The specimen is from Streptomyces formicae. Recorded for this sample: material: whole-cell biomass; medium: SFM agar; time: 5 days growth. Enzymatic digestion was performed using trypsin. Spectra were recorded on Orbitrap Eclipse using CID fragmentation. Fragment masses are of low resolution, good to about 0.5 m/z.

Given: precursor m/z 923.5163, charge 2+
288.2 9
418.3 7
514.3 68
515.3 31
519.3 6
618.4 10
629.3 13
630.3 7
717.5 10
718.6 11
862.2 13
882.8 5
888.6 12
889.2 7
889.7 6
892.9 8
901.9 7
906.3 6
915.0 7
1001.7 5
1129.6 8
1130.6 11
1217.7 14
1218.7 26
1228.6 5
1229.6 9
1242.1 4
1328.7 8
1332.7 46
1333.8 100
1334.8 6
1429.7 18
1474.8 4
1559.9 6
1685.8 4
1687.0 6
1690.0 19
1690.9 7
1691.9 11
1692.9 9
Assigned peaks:
- y2, 288.2
- y4, 514.3
- y5, 629.3
- y10, 1129.6
- y11, 1228.6
- b1, 418.3
- b2, 519.3
- b3, 618.4
- b4, 717.5
- b6, 888.6
- b7, 1001.7
- b9, 1217.7
- b10, 1332.7
- b11, 1429.7
- y4 isotope, 515.3
- y5 isotope, 630.3
Peptide: (tmtpro)-LTVVGNLTDDPELR (near certain, 99%)
Modifications: a TMTpro tag on the N-terminus
Chemical formula: C74[13C]7H137N19[15N]2O27
Theoretical neutral mass: 1845.0168 Da
Precursor mass error: +0.7 ppm
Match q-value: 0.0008
Protein match: Single-stranded DNA-binding protein (KY5_2580, A0A291Q7S6)
Measured neutral mass: 1845.018 Da
Termini: one end was not made by the enzyme
Residues the ladder does not order: G5-N6, T8-D9, L13-R14